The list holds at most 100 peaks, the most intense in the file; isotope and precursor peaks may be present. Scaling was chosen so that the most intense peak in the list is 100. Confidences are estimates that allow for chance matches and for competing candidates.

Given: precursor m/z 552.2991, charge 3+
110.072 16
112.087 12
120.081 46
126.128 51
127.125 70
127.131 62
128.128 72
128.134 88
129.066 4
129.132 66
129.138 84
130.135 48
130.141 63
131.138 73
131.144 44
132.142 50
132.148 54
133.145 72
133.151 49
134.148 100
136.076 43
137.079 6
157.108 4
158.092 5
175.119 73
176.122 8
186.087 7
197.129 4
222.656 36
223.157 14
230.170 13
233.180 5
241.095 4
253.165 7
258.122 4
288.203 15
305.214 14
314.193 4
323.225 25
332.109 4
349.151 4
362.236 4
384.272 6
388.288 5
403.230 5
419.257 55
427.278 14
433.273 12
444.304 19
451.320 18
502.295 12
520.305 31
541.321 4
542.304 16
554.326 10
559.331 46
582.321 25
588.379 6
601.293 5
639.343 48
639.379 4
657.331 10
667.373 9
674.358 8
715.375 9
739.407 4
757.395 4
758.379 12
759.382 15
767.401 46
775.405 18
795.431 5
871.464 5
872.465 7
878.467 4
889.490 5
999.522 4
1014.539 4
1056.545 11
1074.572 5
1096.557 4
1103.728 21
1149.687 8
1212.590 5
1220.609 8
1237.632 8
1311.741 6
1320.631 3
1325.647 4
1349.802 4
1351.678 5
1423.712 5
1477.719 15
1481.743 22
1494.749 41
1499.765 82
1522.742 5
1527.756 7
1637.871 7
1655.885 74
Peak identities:
134.15: tag reporter
128.13: tag reporter
129.14: tag reporter
175.12: y1
131.14: tag reporter
133.15: tag reporter
128.13: tag reporter
127.13: tag reporter
129.13: tag reporter
130.14: tag reporter
127.13: tag reporter
419.26: b1
132.15: tag reporter
126.13: tag reporter
132.14: tag reporter
133.15: tag reporter
130.14: tag reporter
639.34: b3
559.33: y4
767.40: b4
131.14: tag reporter
136.08: imm(Y)
222.66: y3^2+
582.32: b2
444.30: y3
775.41: y6
542.30: y4-NH3
305.21: intact tag
427.28: y3-NH3
223.16: y3^2+ isotope
112.09: imm(R-NH3)
758.38: y6-NH3
1056.55: y9-NH3
554.33: a2
657.33: y5-NH3
674.36: y5
176.12: y1 isotope
186.09: internal GQ
137.08: imm(Y) isotope
871.46: y7-NH3
158.09: y1-NH3
739.41: a4
349.15: internal YGQ
332.11: internal TDD
999.52: y8-NH3
157.11: y1-H2O
541.32: y4-H2O
314.19: y2-NH3
757.40: y6-H2O
1096.56: b7
Match: [TMTpro]-NYGQITDDLRR (99%)
Modified residues: a TMTpro tag on the N-terminus
Elemental formula: C64[13C]7H116N20[15N]2O23
Calculated mass: 1653.8759 Da
Error: -0.3 ppm
Backbone bonds with an ion: 9 of 10
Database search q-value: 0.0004
Protein: Fibrinogen alpha chain (FGA, A0A9F3QUU7)
Position in protein: 126-136
Species: Python bivittatus
Observed mass: 1653.875 Da
Residues the ladder does not order: L9-R10

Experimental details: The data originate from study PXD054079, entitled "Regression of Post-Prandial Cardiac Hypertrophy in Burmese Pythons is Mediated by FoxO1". This one is from Python bivittatus. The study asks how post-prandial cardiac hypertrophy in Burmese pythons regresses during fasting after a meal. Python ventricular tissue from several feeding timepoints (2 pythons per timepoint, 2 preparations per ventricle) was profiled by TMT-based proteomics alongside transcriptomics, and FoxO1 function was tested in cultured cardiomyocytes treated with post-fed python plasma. Recorded for this sample: material: heart ventricle tissue; mixed: pooled feeding timepoints (TMT multiplex). Protein cleavage by trypsin. The instrument was Q Exactive HF-X. The software merged each recognised isotope cluster into one peak at charge 1.